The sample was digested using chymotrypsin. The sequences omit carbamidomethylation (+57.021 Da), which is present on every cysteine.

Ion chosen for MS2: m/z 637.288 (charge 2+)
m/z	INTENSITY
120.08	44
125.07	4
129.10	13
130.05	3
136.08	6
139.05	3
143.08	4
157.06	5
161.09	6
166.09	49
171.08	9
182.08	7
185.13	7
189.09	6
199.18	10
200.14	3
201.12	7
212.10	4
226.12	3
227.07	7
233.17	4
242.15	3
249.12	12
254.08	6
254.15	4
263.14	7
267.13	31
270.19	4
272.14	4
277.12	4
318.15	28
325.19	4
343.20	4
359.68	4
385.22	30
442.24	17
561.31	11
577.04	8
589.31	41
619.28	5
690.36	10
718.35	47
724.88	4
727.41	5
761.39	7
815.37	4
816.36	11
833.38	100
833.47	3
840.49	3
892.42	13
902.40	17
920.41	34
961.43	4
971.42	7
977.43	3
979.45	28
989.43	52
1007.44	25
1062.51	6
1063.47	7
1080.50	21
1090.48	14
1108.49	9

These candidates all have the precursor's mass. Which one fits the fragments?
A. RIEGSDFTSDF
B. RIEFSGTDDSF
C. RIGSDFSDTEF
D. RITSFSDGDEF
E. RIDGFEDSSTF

Option E: RIDGFEDSSTF. Ion matches (b and y): 3 for A, 4 for B, 4 for C, 4 for D and 12 for E.

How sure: 99%
Labelled peaks: b7+ 833.38 | b9-H2O+ 989.43 | y1+ 166.09 | b6+ 718.35 | imm F 120.08 | b5+ 589.31 | b8+ 920.41 | y2+ 267.13 | b3+ 385.22 | a9+ 979.45 | b9+ 1007.44 | a10+ 1080.50 | b8-H2O+ 902.40 | b4+ 442.24 | b10-H2O+ 1090.48 | a8+ 892.42 | y2-H2O+ 249.12 | a5+ 561.31 | b7-NH3+ 816.36 | a6+ 690.36 | b10+ 1108.49 | internal-ST-H2O 171.08 | internal-ST 189.09 | internal-ST-CO 161.09 | b6++ 359.68 | b7-H2O+ 815.37 | internal-FE 277.12 | b2+ 270.19